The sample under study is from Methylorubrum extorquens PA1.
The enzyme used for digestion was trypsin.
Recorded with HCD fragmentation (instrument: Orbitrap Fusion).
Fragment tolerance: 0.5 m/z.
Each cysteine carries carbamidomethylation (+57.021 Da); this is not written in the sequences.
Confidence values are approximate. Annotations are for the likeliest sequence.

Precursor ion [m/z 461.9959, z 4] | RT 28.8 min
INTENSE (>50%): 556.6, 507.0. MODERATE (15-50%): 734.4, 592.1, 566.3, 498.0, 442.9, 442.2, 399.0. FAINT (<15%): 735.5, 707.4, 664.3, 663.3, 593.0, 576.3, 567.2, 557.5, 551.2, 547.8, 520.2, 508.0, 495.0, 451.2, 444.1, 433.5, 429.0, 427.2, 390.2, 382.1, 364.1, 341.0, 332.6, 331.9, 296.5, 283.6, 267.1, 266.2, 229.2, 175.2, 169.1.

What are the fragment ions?
y1+ 175.2
y7++ 399.0
y8++ 442.2
y9++ 507.0
y10++ 556.6
b4+ 451.2
b5+ 566.3
b5++ 283.6
b6+ 663.3
b7+ 734.4
y9-H2O++ 498.0
y11++ or y16+++ 592.1
b5+ 13C 567.2
b6+ 13C 664.3
b7+ 13C 735.5

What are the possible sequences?
  ALHEDPAVESPVRPATR (prob. 99%)

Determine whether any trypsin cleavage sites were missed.
None present.

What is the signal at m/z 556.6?
The ion at m/z 556.6 is y10++, corresponding to the last 10 residues (VESPVRPATR), charge 2+.

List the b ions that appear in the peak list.
b4, b5, b6 and b7.

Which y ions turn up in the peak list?
y1, y7, y8, y9 and y10.